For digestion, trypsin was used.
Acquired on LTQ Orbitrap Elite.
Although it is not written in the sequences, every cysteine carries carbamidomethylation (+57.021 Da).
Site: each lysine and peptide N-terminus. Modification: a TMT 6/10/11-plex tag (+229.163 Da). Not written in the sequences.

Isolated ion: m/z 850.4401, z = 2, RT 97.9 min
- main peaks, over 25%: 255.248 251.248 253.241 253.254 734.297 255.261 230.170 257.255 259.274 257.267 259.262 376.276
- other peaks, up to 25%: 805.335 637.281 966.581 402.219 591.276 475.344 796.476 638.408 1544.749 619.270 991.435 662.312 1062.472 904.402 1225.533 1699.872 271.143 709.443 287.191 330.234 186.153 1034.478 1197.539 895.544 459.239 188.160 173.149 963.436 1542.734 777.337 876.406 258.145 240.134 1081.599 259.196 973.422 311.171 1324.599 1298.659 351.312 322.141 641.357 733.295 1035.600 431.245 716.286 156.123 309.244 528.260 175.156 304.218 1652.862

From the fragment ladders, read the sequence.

The precursor has m/z 850.4401 and charge 2+, which gives a neutral mass of 1698.866 Da.

y series (read from the C-terminus; start 19.018, water plus a proton):
y1 376.276: +357.258 = K(+229.16)
y2 475.344: +99.068 = V
y3 638.408: +163.064 = Y
y4 709.443: +71.035 = A
y5 796.476: +87.033 = S
y6 895.544: +99.068 = V
y7 966.581: +71.037 = A
y8 1081.599: +115.018 = possibly D
y10 1298.659: +217.060 = a gap that fits C(+57.02) + G (order open)
Remaining mass between the last y ion and MH+: 401.21 = a gap that fits D + G, after taking off the terminal +229.16 (order open)

The b ions, taken from the N-terminus, build up from a proton (1.007):
b1 287.191: +286.184 = G with the terminal +229.16
b2 402.219: +115.028 = D
b3 459.239: +57.020 = G
b4 619.270: +160.031 = C(+57.02)
b5 734.297: +115.027 = possibly D
b6 805.335: +71.038 = A
b7 904.402: +99.067 = V
b8 991.435: +87.033 = S
b9 1062.472: +71.037 = A
b10 1225.533: +163.061 = Y
b11 1324.599: +99.066 = V
What is left from the last b ion to MH+ less water: 357.26 = K(+229.16)

Combined: GDGC<gap 115.027>AVSAYVK. These steps give only the mass of each gap.

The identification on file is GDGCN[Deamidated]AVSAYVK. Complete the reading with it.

115.027: N[Deamidated], 115.027 by calculation
Its calculated mass is 1698.865 Da, and the precursor gives 1698.866.

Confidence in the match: 99%
Peak annotations: {"734.297": "b5", "230.170": "tag ion", "376.276": "y1", "805.335": "b6", "966.581": "y7", "402.219": "b2", "591.276": "a4", "475.344": "y2", "796.476": "y5", "638.408": "y3", "619.270": "b4", "991.435": "b8", "1062.472": "b9", "904.402": "b7", "1225.533": "b10", "1699.872": "precursor", "709.443": "y4", "287.191": "b1", "1034.478": "a9", "1197.539": "a10", "895.544": "y6", "459.239": "b3", "963.436": "a8", "777.337": "a6", "876.406": "a7", "258.145": "internal AVS", "240.134": "internal AVS-H2O", "1081.599": "y8", "259.196": "a1", "973.422": "b8-H2O", "1324.599": "b11", "1298.659": "y10", "322.141": "internal SAY", "431.245": "a3", "716.286": "b5-H2O"}